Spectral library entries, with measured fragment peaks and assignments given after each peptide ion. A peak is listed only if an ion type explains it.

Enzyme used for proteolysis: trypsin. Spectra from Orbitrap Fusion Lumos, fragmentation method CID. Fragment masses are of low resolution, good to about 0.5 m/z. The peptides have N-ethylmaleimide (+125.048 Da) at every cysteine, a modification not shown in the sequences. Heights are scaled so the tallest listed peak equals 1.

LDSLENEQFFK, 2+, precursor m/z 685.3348
```text
812.13;1.00 = y6
941.34;0.96 = y7
676.31;0.94 = p-H2O^2
1141.55;0.64 = y9
571.15;0.53 = y9^2
441.17;0.52 = y3
569.00;0.38 = y4
294.20;0.32 = y2
1223.57;0.26 = b10
1054.27;0.25 = y8
558.30;0.22 = b5
1076.32;0.21 = b9
698.43;0.18 = y5
411.15;0.16 = b4-H2O
316.17;0.14 = b3
298.13;0.14 = b3-H2O
229.16;0.12 = b2
784.32;0.12 = b7-NH3
813.00;0.09 = y6 M+1
```
Posterior probability: 0.99

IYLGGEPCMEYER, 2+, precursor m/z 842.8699
```text
1052.28;1.00 = y7
704.59;0.60 = y11^2
1295.40;0.34 = y10
633.11;0.24 = b6
1408.46;0.15 = y11
1238.42;0.12 = y9
605.16;0.09 = a6
833.57;0.09 = p-H2O^2
1181.29;0.07 = y8
390.11;0.05 = b3
447.22;0.04 = b4
1510.54;0.04 = b12
1053.44;0.04 = y7 M+1
1034.31;0.04 = y7-H2O
249.14;0.03 = a2
```
Posterior probability: 0.99

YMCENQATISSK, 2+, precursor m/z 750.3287
```text
1205.54;1.00 = y10
603.05;0.63 = y10^2
848.20;0.26 = y8
321.17;0.23 = y3
606.26;0.22 = y6
977.30;0.21 = y9
535.15;0.17 = y5
1161.40;0.16 = b9-H2O
267.12;0.15 = a2
1179.41;0.15 = b9
668.59;0.13 = y11^2
522.94;0.12 = b3
434.21;0.12 = y4
295.13;0.11 = b2
948.13;0.08 = b7-NH3
652.02;0.08 = b4
965.39;0.07 = b7
1066.24;0.07 = b8
1049.19;0.04 = b8-NH3
```
Posterior probability: 0.99

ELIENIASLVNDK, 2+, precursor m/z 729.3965
```text
746.13;1.00 = y7
712.11;0.76 = b6
694.14;0.47 = b6-H2O
675.13;0.43 = y6
720.08;0.37 = p-H2O^2
973.27;0.31 = y9
376.07;0.29 = y3
1102.35;0.28 = y10
859.20;0.28 = y8
475.13;0.24 = y4
1082.30;0.24 = b10
599.21;0.19 = b5
1064.34;0.19 = b10-H2O
783.18;0.17 = b7
658.15;0.17 = y6-NH3
588.19;0.17 = y5
485.10;0.17 = b4
608.21;0.11 = y11^2
694.97;0.10 = b6-H2O M+1
```
Posterior probability: 0.99

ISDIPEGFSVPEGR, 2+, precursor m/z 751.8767
```text
1074.44;1.00 = y10
458.05;0.42 = y4
1045.36;0.31 = b10
537.54;0.18 = y10^2
429.13;0.18 = b4
316.13;0.14 = b3
401.20;0.14 = a4
859.13;0.12 = b8
644.06;0.11 = y6
298.01;0.06 = b3-H2O
655.25;0.04 = b6
1271.47;0.03 = b12
860.24;0.03 = b8 M+1
946.38;0.03 = b9
```
Posterior probability: 0.99